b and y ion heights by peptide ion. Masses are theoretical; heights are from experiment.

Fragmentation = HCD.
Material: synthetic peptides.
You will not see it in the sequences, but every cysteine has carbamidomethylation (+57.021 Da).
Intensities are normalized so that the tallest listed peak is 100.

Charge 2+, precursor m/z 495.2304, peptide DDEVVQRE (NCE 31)
148.060	11	y1
231.061	42	b2
266.148	3	y4++
304.162	12	y2
360.104	60	b3
432.220	39	y3
459.172	14	b4
531.289	100	y4
630.357	52	y5
759.400	26	y6
842.400	2	b7

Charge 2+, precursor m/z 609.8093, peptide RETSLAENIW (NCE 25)
205.097	54	y1
318.181	12	y2
329.680	4	b6++
387.199	2	b3
394.201	11	b7++
432.224	1	y3
451.222	21	b8++
474.231	2	b4
507.764	23	b9++
587.315	17	b5
658.352	27	b6
787.394	29	b7
901.437	100	b8
1014.521	88	b9

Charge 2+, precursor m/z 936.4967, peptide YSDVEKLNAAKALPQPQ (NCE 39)
147.076	18	y1
244.129	100	y2
251.103	6	b2
366.130	28	b3
465.198	5	b4
469.241	5	y4
582.325	2	y5
594.241	5	b5
645.838	2	b12++
722.336	3	b6
835.420	8	b7
949.463	3	b8
1020.500	3	b9
1091.537	4	b10
1219.632	1	b11
1290.669	1	b12
1403.753	2	b13

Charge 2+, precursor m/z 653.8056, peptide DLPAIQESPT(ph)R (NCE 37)
175.119	100	y1
229.118	48	b2
326.171	56	b3
397.208	68	b4
510.292	10	b5
540.218	25	y4
797.319	15	y6
910.403	38	y7
1078.493	29	y9

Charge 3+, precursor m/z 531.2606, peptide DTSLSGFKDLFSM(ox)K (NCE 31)
147.113	12	y1
217.082	31	b2
294.148	7	y2
304.114	4	b3
381.180	17	y3
442.731	5	y7++
516.265	5	y8++
528.249	14	y4
544.776	16	y9++
588.292	83	y10++
641.333	11	y5
644.834	32	y11++
688.350	100	y12++
738.874	5	y13++
756.360	14	y6
884.455	6	y7
951.442	3	b9
1031.523	1	y8
1088.544	3	y9
1175.577	8	y10

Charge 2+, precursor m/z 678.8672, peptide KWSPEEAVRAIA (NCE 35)
315.182	20	b2
402.214	14	b3
430.277	5	y4
478.264	12	y9++
521.780	1	y10++
529.346	6	y5
542.283	2	b9++
577.801	2	b10++
600.383	16	y6
634.343	2	b11++
729.425	19	y7
858.468	11	y8
955.521	90	y9
1042.553	100	y10
1228.632	31	y11